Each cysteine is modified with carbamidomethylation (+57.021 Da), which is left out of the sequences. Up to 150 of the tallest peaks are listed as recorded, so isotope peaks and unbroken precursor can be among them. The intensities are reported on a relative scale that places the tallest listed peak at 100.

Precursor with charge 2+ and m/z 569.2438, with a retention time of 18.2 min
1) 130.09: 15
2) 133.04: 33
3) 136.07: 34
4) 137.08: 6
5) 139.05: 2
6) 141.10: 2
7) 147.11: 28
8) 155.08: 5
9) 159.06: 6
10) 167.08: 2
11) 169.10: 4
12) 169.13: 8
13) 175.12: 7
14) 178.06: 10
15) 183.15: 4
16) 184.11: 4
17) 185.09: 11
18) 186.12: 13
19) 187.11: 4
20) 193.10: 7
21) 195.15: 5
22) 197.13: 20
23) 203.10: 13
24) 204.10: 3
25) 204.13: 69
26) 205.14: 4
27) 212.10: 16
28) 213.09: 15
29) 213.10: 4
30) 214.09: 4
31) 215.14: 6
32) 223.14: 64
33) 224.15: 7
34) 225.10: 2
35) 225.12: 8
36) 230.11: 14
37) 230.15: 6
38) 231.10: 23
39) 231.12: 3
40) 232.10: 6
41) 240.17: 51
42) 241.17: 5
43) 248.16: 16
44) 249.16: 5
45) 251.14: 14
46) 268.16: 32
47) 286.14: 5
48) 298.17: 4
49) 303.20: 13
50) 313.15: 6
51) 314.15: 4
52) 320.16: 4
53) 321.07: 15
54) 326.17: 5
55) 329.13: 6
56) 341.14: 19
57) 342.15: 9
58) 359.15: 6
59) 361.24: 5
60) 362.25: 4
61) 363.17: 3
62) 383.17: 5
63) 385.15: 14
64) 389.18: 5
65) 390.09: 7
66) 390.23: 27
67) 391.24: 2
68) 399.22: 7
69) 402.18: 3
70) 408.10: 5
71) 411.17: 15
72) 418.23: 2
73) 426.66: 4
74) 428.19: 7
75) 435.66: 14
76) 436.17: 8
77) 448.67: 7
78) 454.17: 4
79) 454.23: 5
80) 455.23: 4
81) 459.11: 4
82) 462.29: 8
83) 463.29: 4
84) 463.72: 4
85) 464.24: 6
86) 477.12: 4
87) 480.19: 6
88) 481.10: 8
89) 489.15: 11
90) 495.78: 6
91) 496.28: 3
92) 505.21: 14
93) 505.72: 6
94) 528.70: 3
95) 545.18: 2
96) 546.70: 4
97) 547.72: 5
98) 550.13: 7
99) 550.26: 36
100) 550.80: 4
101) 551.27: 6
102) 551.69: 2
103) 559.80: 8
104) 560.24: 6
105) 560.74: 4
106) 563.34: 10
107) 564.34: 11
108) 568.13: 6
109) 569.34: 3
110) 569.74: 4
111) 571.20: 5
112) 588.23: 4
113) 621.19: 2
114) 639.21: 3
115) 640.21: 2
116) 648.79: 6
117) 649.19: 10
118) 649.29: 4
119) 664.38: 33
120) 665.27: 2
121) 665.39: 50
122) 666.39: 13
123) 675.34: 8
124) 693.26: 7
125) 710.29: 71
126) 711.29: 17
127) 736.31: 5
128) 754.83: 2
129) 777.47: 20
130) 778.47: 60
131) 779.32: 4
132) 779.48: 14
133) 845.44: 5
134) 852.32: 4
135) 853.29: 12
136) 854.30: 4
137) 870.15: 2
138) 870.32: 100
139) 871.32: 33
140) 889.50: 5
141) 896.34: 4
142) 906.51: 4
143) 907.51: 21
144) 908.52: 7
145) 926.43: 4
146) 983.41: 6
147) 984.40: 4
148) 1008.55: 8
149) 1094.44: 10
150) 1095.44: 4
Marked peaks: y1-NH3 = 130.09, immonium C(cam) = 133.04, y1 = 147.11, b1 = 155.08, y2-H2O = 186.12, y2-NH3 = 187.11, y2 = 204.13, y2 isotope = 205.14, a2 = 240.17, a2 isotope = 241.17, b2-NH3 = 251.14, b2 = 268.16, y3 = 303.20, CCS-H2O internal = 390.09, y4 = 390.23, y4 isotope = 391.24, CCS internal = 408.10, b3-NH3 = 411.17, y7-H2O^2 = 426.66, b3 = 428.19, y7^2 = 435.66, y7^2 isotope = 436.17, CCC internal = 481.10, y5 = 550.26, y5 isotope = 551.27, prec-H2O^2 = 560.24, prec-H2O^2 isotope = 560.74, CCCS internal = 568.13, b4-NH3 = 571.20, b4 = 588.23, y6-NH3 = 693.26, y6 = 710.29, y6 isotope = 711.29, y7-H2O = 852.32, y7-NH3 = 853.29, y7-NH3 isotope = 854.30, y7 = 870.32, y7 isotope = 871.32, y8 = 983.41
Top candidate: [+26.0157]-QLCCCSVGK
Est. probability: 90%
Modifications: an acetaldehyde adduct on the N-terminus; Calculated mass: 1136.4777 Da; Share of listed intensity explained: 43%; Cleavages seen: 8 of 8; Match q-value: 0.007; Neutral mass: 1136.473 Da

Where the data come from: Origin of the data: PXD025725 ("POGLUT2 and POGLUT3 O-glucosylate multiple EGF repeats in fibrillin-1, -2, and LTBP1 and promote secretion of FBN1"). Organism: Homo sapiens. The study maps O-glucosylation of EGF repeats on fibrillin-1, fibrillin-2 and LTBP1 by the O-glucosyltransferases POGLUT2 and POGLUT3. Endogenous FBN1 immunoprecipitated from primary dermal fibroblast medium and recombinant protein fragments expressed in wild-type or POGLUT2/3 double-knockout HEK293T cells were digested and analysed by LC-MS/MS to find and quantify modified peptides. Conditions of this sample: strain: HEK293T; material: recombinant protein purified from conditioned medium; genotype: wild type; protein: LTBP1. The digesting enzyme was trypsin. Setup: Q Exactive, HCD.